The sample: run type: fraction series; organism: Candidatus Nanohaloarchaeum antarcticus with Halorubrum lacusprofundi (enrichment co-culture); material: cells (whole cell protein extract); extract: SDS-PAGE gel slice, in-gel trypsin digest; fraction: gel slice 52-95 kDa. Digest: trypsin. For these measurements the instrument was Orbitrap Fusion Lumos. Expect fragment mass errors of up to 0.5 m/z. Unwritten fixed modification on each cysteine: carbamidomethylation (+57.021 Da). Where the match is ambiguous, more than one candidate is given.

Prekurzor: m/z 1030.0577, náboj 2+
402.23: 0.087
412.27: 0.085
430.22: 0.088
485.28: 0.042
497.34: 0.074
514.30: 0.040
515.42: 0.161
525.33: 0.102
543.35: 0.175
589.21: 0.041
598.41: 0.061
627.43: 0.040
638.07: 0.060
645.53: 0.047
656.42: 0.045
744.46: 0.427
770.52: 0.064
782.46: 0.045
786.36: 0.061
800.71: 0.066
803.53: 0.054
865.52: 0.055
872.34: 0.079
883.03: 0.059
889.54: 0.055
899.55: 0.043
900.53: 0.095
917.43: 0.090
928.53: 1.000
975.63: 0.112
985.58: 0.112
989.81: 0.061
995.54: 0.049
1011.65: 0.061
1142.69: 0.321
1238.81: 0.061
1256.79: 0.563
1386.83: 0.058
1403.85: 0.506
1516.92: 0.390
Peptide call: ITGDGVLFNITPSPGASTALK, 90%
Chemical formula: C92H151N23O30; Calculated mass: 2058.0997 Da; Precursor mass error: +0.5 ppm; Explained intensity: 75%; Backbone bonds with an ion: 6 of 20; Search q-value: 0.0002; Order taken from the database: I1-V6, I10-T11, P12-S13, P14-K21
What each peak is: 928.53: y(10), 1256.79: y(13), 1403.85: y(14), 744.46: y(8), 1516.92: y(15), 1142.69: y(12), 543.35: b(6), 515.42: y(11)++ or a(6), 525.33: b(6)-H2O, 900.53: b(9)-NH3, 917.43: b(9), 1238.81: y(13)-H2O, 1011.65: y(11)-H2O, 1386.83: y(14)-NH3, 889.54: a(9), 803.53: b(8), 656.42: b(7), 899.55: b(9)-H2O